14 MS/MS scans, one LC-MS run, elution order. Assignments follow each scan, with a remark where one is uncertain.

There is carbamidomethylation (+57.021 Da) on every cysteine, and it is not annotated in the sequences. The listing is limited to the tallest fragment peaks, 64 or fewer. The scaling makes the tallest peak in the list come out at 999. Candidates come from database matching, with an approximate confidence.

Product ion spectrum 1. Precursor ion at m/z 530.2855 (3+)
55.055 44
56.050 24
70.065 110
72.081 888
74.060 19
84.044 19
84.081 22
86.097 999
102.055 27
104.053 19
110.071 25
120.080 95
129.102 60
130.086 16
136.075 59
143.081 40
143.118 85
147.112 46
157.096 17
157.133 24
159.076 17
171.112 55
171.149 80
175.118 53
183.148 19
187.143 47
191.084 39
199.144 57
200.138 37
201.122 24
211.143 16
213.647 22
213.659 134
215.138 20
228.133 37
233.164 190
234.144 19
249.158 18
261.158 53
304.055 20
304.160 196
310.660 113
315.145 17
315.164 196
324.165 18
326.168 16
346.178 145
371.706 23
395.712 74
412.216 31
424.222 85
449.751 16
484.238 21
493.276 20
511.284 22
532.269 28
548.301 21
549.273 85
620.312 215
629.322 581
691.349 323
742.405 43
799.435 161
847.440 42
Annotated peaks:
- 86.097: imm. L/I
- 72.081: imm. V
- 629.322: y5
- 691.349: b8
- 620.312: b7
- 315.164: y5^2+
- 304.160: y2
- 346.178: b8^2+
- 310.660: b7^2+
- 70.065: imm. P
- 549.273: b6
- 143.118: AV-CO internal
- 424.222: b10^2+
- 395.712: b9^2+
- 129.102: VG-CO internal
- 171.112: AV internal
- 175.118: y1
- 742.405: y6
- 847.440: b10
- 143.081: AA internal
- 228.133: AVG internal
- 532.269: y4
- 102.055: imm. E
- 110.071: imm. H
- 371.706: y6^2+
- 84.044: imm. E-H2O
- 183.148: LP-CO internal
- 324.165: b3
- 157.096: VG internal
- 211.143: LP internal
- 449.751: y8^2+
- 326.168: PLD internal
Proposed sequence: HVSPAGAAVGLPLDER 99%
Calculated monoisotopic mass: 1587.8369 Da
Error: -1.4 ppm
Bond coverage: 10 of 15
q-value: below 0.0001

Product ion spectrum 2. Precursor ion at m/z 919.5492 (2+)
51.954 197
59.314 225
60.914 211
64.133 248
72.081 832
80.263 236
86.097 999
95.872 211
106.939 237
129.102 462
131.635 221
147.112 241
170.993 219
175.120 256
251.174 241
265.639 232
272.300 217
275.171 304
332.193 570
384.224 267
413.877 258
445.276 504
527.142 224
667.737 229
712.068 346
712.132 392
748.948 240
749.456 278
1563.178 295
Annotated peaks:
- 86.097: imm. L/I
- 72.081: imm. V
- 332.193: y4
- 445.276: y5
- 129.102: y1-H2O
- 275.171: y3
- 749.456: y14^2+ isotope
- 147.112: y1
- 748.948: y14^2+
Proposed sequence: VLEKPERPFLAILGGAK 90%
Calculated monoisotopic mass: 1837.0826 Da
Error: +0.7 ppm
Bond coverage: 5 of 16
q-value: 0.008

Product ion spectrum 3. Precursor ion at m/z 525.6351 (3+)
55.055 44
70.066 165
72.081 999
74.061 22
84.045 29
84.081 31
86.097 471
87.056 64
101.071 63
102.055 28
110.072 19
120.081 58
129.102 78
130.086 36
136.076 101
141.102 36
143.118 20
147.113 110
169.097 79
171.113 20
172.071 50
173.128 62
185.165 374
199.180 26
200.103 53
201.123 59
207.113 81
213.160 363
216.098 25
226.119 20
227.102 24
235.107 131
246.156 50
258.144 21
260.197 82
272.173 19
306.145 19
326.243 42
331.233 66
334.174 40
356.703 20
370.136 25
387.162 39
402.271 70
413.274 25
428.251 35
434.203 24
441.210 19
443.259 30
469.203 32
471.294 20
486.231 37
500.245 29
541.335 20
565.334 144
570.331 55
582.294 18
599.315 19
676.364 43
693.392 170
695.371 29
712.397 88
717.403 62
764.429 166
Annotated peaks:
- 72.081: imm. V
- 86.097: imm. L/I
- 185.165: a2
- 213.160: b2
- 693.392: y6
- 764.429: y7
- 565.334: y5
- 235.107: YA internal
- 147.113: y1
- 136.076: imm. Y
- 712.397: b8
- 260.197: y2
- 207.113: YA-CO internal
- 129.102: y1-H2O
- 402.271: y4
- 331.233: y3
- 87.056: imm. N
- 101.071: imm. Q
- 173.128: IS-CO internal
- 201.123: IS internal
- 200.103: AQ internal
- 172.071: GN internal
- 676.364: y6-NH3
- 326.243: b3
- 130.086: y1-NH3
- 84.081: imm. K-NH3
- 84.045: imm. Q-NH3
- 695.371: b8-NH3
- 413.274: b4
- 216.098: SGA internal
- 434.203: AQYA internal
- 74.061: y1^2+
- 258.144: ISG internal
- 143.118: VA-CO internal
- 171.113: VA internal
- 541.335: b6
- 306.145: YAA internal
Proposed sequence: VLISGAGNVAQYAALK 99%
Calculated monoisotopic mass: 1573.8828 Da
Error: +0.4 ppm
Bond coverage: 12 of 15
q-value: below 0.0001

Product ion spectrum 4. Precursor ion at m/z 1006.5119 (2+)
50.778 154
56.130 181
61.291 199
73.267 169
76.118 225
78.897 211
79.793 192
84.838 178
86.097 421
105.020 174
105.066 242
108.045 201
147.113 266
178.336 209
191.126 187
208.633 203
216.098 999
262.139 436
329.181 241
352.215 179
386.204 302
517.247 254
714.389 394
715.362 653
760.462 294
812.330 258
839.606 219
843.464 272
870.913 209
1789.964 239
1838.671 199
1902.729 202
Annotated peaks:
- 216.098: b2
- 715.362: y6
- 262.139: y2
- 86.097: imm. L/I
- 386.204: b4
- 843.464: y7
- 147.113: y1
- 517.247: b5
- 329.181: b3
Proposed sequence: SQIGMFSFTGLKPEQVDK 90%
Calculated monoisotopic mass: 2011.0085 Da
Error: +0.4 ppm
Bond coverage: 8 of 17
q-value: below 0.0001

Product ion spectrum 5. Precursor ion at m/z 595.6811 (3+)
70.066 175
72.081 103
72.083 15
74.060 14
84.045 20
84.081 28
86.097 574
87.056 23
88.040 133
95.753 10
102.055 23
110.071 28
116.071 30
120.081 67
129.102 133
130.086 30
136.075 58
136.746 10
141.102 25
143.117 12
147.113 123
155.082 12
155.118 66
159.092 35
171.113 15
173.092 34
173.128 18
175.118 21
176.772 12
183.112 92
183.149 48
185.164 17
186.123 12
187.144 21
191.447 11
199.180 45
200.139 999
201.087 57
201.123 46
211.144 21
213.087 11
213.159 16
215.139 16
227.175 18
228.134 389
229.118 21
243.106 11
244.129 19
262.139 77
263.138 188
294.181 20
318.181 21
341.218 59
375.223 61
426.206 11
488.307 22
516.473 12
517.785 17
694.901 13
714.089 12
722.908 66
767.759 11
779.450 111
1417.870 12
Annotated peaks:
- 200.139: a2
- 86.097: imm. L/I
- 228.134: b2
- 70.066: imm. P
- 88.040: imm. D
- 129.102: y1-H2O
- 147.113: y1
- 779.450: y14^2+
- 72.081: imm. V
- 183.112: TV-H2O internal
- 262.139: y2
- 120.081: imm. F
- 722.908: y13^2+
- 375.223: y3
- 341.218: b3
- 183.149: PI-CO internal
- 201.123: TV internal
- 199.180: IL-CO internal
- 130.086: y1-NH3
- 84.081: imm. K-NH3
- 87.056: a1
- 102.055: imm. E
- 488.307: y4
- 229.118: LD internal
- 211.144: PI internal
- 84.045: imm. E-H2O
- 244.129: y2-H2O
- 227.175: IL internal
- 173.128: TV-CO internal
- 171.113: LG internal
- 74.060: y1^2+
- 143.117: LG-CO internal
Proposed sequence: NILGGTVFREPIILDK 90%
Calculated monoisotopic mass: 1784.0196 Da
Error: +1.0 ppm
Bond coverage: 6 of 15
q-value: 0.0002

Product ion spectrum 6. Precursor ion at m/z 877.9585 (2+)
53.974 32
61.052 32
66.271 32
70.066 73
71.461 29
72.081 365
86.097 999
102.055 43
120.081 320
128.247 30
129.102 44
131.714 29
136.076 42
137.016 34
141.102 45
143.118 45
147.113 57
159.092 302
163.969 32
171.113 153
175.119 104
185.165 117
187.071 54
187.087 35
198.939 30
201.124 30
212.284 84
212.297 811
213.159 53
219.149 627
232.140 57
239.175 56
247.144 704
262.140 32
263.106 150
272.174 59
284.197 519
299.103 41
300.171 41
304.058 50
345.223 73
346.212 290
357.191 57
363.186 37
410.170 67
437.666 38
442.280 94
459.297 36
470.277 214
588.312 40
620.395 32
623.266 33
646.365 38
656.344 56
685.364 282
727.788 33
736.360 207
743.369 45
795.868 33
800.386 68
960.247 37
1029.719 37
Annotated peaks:
- 86.097: imm. L/I
- 284.197: b3
- 72.081: imm. V
- 159.092: imm. W
- 685.364: y6
- 470.277: b4
- 736.360: y13^2+
- 171.113: b2
- 185.165: VL-CO internal
- 175.119: y1
- 442.280: a4
- 70.066: imm. P
- 345.223: y3
- 800.386: y7
- 272.174: IW-CO internal
- 656.344: b6
- 187.071: EG internal
- 213.159: VL internal
- 743.369: b7
- 143.118: a2
- 102.055: imm. E
- 300.171: IW internal
- 588.312: y5
Proposed sequence: GLIWEGSVLDPNEGIR 99%
Calculated monoisotopic mass: 1753.8999 Da
Error: +1.5 ppm
Bond coverage: 10 of 15
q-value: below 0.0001

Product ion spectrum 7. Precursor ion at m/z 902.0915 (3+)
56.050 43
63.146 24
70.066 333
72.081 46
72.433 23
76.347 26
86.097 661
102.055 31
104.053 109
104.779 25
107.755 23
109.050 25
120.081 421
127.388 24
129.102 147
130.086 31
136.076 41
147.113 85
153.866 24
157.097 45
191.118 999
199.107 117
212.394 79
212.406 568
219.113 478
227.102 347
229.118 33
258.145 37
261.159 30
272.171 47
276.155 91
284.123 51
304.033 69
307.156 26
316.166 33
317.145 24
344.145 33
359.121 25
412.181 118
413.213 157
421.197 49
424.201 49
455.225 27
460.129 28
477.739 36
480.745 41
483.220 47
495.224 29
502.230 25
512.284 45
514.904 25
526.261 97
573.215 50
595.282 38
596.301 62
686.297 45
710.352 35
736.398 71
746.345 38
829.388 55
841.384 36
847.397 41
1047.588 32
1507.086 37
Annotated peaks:
- 191.118: a2
- 86.097: imm. L/I
- 219.113: b2
- 120.081: imm. F
- 227.102: PE internal
- 70.066: imm. P
- 413.213: y3
- 129.102: y1-H2O
- 412.181: PEGQ internal
- 199.107: PE-CO internal
- 104.053: imm. M
- 276.155: y2
- 147.113: y1
- 596.301: PEGQAL internal
- 829.388: y7-H2O
- 284.123: PEG internal
- 424.201: y7^2+
- 483.220: PEGQA internal
- 72.081: imm. V
- 512.284: y4
- 480.745: y8^2+
- 847.397: y7
- 595.282: y11^2+
- 746.345: y6
- 258.145: y2-H2O
- 344.145: LDD internal
- 229.118: LD internal
- 316.166: b3
- 130.086: y1-NH3
- 102.055: imm. E
- 502.230: b5
Proposed sequence: AFPEGQALNMILDDGGDLTSM(ox)VHEK 90%
Calculated monoisotopic mass: 2703.2520 Da
Error: +0.2 ppm
Bond coverage: 11 of 24
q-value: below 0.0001

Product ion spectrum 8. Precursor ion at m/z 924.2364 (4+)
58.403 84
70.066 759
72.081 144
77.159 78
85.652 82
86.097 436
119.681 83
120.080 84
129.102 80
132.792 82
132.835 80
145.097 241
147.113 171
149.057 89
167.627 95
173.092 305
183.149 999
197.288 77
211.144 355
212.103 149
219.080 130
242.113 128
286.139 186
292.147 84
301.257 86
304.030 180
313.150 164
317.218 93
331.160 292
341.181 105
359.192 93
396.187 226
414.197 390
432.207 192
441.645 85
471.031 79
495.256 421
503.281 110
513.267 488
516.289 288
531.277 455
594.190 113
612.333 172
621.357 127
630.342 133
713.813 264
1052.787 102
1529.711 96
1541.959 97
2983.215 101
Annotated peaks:
- 70.066: imm. P
- 513.267: b6-H2O
- 531.277: b6
- 86.097: imm. L/I
- 414.197: b5-H2O
- 173.092: b2
- 331.160: b4
- 145.097: a2
- 432.207: b5
- 286.139: VAD internal
- 612.333: b7-H2O
- 147.113: y1
- 313.150: b4-H2O
- 212.103: b3-H2O
- 72.081: imm. V
- 630.342: b7
- 503.281: a6
- 317.218: y3
- 359.192: GTTV internal
- 120.080: imm. F
- 129.102: y1-H2O
Proposed sequence: ATGTTVVADTGDFTSIDKFKPQDATTNPSLILAAVK 60%

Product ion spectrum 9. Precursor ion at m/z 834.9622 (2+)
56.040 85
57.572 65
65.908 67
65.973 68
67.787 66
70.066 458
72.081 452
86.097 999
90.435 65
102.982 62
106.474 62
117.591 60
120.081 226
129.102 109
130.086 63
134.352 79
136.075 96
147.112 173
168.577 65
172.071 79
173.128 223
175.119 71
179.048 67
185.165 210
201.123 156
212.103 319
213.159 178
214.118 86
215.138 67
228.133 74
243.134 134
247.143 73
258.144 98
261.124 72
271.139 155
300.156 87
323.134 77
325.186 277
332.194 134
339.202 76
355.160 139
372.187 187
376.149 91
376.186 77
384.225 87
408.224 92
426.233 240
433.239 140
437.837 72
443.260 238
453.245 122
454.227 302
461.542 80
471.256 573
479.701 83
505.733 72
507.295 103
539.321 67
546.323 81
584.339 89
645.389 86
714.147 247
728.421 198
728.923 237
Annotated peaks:
- 86.097: imm. L/I
- 471.256: b5
- 70.066: imm. P
- 72.081: imm. V
- 454.227: b5-NH3
- 443.260: a5
- 173.128: a2
- 185.165: VI-CO internal
- 372.187: b4
- 213.159: VI internal
- 147.112: y1
- 201.123: b2
- 271.139: GNV internal
- 433.239: y4
- 355.160: b4-NH3
- 332.194: y3
- 453.245: b5-H2O
- 129.102: y1-H2O
- 258.144: b3
- 584.339: b6
- 384.225: LGNV internal
- 214.118: NV internal
- 645.389: y6
- 546.323: y5
- 172.071: GN internal
- 215.138: IT internal
- 130.086: y1-NH3
Proposed sequence: SLGNVIDPLDVITGQK 99%
Calculated monoisotopic mass: 1667.9094 Da
Error: +0.3 ppm
Bond coverage: 10 of 15
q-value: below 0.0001

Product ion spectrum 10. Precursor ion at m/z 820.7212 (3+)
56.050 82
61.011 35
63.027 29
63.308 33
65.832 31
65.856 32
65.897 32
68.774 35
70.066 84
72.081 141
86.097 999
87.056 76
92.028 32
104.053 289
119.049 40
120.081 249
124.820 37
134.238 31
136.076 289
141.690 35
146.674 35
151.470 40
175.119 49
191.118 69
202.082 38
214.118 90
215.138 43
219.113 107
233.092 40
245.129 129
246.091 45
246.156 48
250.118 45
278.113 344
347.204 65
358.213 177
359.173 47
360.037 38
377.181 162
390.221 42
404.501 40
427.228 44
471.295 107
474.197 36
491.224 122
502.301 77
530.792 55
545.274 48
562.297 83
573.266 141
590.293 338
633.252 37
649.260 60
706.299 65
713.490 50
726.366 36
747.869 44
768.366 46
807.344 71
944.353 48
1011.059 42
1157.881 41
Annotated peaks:
- 86.097: imm. L/I
- 278.113: b2
- 590.293: b5
- 104.053: imm. M
- 136.076: imm. Y
- 120.081: imm. F
- 358.213: PFI internal
- 377.181: b3
- 573.266: b5-NH3
- 72.081: imm. V
- 245.129: PF internal
- 491.224: b4
- 471.295: PFIL internal
- 214.118: NV internal
- 70.066: imm. P
- 562.297: a5
- 87.056: imm. N
- 807.344: y7
- 347.204: y3
- 706.299: y6
- 175.119: y1
- 246.156: y2
- 359.173: b3-H2O
- 246.091: MN internal
- 250.118: a2
- 427.228: NVNV internal
- 202.082: NS internal
- 474.197: b4-NH3
Proposed sequence: YNVNVPFILMNSFNTDEDTAR 90%
Calculated monoisotopic mass: 2459.1427 Da
Error: -0.4 ppm
Bond coverage: 9 of 20
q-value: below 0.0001

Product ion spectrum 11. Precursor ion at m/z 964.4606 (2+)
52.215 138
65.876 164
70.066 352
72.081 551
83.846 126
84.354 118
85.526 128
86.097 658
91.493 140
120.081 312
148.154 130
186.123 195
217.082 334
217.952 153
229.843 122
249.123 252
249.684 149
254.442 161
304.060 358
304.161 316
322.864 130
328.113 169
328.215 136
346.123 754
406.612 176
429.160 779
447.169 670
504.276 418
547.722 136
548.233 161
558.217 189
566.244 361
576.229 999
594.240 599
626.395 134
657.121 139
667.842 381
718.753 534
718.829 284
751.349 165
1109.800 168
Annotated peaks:
- 576.229: b5-H2O
- 429.160: b4-H2O
- 346.123: b3
- 447.169: b4
- 86.097: imm. L/I
- 594.240: b5
- 72.081: imm. V
- 504.276: y4
- 667.842: y12^2+
- 566.244: a5
- 70.066: imm. P
- 217.082: b2
- 304.161: y2
- 120.081: imm. F
- 249.123: TF internal
- 328.113: b3-H2O
Proposed sequence: TDETFPAGFMDVISIER 90%
Calculated monoisotopic mass: 1926.9033 Da
Error: +1.7 ppm
Bond coverage: 6 of 16
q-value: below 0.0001

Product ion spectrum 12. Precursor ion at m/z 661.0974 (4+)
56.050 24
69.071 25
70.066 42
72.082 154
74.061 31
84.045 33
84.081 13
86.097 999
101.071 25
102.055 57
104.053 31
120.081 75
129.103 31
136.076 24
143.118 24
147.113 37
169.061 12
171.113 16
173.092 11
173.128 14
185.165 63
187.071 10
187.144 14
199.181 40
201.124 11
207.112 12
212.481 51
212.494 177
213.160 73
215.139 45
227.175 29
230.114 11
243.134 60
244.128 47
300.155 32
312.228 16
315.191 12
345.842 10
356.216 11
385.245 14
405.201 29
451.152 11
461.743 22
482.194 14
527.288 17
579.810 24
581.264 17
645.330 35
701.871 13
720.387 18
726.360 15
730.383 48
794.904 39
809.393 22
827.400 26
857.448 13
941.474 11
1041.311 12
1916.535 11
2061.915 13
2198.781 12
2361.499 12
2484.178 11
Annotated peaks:
- 86.097: imm. L/I
- 72.082: imm. V
- 120.081: imm. F
- 213.160: b2
- 185.165: a2
- 243.134: IE internal
- 102.055: imm. E
- 730.383: y14^2+
- 215.139: TI internal
- 199.181: II-CO internal
- 794.904: y15^2+
- 147.113: y1
- 645.330: y12^2+
- 84.045: imm. E-H2O
- 300.155: IEG internal
- 74.061: y1^2+
- 104.053: imm. M
- 129.103: y1-H2O
- 405.201: b7-H2O^2+
- 227.175: II internal
- 827.400: b7
- 101.071: imm. Q
- 143.118: GL-CO internal
- 579.810: y11^2+
- 809.393: b7-H2O
- 461.743: b8-H2O^2+
- 720.387: y7
- 527.288: b9^2+
- 171.113: GL internal
- 726.360: b6
- 173.128: TV-CO internal
- 187.144: TI-CO internal
- 857.448: y8
- 701.871: y13^2+
- 84.081: imm. K-NH3
- 169.061: EG-H2O internal
- 173.092: AT internal
- 230.114: TQ internal
- 356.216: IIE internal
- 201.124: TV internal
- 187.071: EG internal
Proposed sequence: VIHDNFTIIEGLMTTVHATTATQK 90%
Calculated monoisotopic mass: 2640.3581 Da
Error: +0.9 ppm
Bond coverage: 11 of 23
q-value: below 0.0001

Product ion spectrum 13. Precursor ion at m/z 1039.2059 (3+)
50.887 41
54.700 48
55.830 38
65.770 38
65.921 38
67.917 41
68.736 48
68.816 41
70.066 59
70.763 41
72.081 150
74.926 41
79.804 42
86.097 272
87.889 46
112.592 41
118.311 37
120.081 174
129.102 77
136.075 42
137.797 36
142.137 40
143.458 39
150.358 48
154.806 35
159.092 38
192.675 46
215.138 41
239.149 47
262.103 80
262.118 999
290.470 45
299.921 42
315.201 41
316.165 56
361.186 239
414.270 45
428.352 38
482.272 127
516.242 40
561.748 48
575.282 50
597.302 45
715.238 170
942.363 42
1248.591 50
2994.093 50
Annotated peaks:
- 262.118: b2
- 86.097: imm. L/I
- 361.186: b3
- 120.081: imm. F
- 72.081: imm. V
- 482.272: y4
- 129.102: y1-H2O
- 70.066: imm. P
- 597.302: y5
- 136.075: imm. Y
- 215.138: LT internal
Proposed sequence: FNVPAELTALINDTTGTLIASNYVDPHTK 60%

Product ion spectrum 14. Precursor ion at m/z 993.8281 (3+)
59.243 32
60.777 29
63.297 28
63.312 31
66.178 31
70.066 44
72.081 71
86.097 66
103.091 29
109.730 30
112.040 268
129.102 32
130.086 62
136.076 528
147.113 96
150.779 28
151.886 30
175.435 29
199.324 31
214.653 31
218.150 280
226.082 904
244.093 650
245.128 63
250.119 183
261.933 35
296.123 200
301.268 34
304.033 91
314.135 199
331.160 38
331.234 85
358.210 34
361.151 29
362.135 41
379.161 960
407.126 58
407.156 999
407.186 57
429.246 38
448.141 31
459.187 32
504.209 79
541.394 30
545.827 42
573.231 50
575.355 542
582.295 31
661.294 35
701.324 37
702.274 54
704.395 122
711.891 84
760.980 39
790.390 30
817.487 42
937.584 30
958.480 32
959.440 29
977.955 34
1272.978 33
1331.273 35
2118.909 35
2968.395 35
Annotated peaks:
- 407.156: b3
- 379.161: a3
- 226.082: b2-H2O
- 244.093: b2
- 575.355: y5
- 136.076: imm. Y
- 218.150: y2
- 296.123: PSE-H2O internal
- 314.135: PSE internal
- 704.395: y6
- 147.113: y1
- 331.234: y3
- 504.209: b4
- 72.081: imm. V
- 86.097: imm. L/I
- 245.128: PF internal
- 130.086: y1-NH3
- 702.274: b6-H2O
- 573.231: b5-H2O
- 70.066: imm. P
- 817.487: y7
- 331.160: TQT internal
- 701.324: PEFQQA internal
- 358.210: PFL internal
- 129.102: y1-H2O
Proposed sequence: (ac)-SNYPSEPEFQQAVAEITQTLEPFLAK 90%
Calculated monoisotopic mass: 2978.4549 Da
Error: +2.5 ppm
Bond coverage: 9 of 25
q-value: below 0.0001

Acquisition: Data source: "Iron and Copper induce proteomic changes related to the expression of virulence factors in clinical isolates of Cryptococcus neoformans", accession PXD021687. The sample originates from Cryptococcus neoformans VNI. Digested with trypsin. For these measurements the instrument was Q Exactive HF.